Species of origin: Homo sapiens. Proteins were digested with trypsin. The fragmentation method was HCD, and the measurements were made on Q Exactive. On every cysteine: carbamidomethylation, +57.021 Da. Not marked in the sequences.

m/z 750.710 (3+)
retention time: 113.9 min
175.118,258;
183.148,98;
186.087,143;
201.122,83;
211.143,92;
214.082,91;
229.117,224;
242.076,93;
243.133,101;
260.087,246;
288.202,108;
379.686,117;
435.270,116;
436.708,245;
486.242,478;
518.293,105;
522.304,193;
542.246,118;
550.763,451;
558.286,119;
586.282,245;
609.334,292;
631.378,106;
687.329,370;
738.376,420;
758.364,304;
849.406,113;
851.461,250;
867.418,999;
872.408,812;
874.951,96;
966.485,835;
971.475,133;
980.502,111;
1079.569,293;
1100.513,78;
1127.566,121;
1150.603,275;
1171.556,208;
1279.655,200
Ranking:
- K(glut)SDLEANVEALVEESSFLR | low
Observed mass: 2249.108 Da
Assigned peaks: y_1 (175.118) | internal-AN (186.087) | internal-DL-CO (201.122) | internal-DL (229.117) | internal-LE (243.133) | y_2 (288.202) | b_6²⁺ (379.686) | y_3 (435.270) | b_7²⁺ (436.708) | b_8²⁺ (486.242) | y_4 (522.304) | b_9-NH3²⁺ (542.246) | b_9²⁺ (550.763) | b_4 (558.286) | b_10²⁺ (586.282) | y_5 (609.334) | b_5 (687.329) | y_6 (738.376) | b_6 (758.364) | y_7-H2O (849.406) | y_7 (867.418) | b_7 (872.408) | y_8 (966.485) | b_8 (971.475) | y_9 (1079.569) | b_9 (1100.513) | y_10 (1150.603) | b_10 (1171.556) | y_11 (1279.655)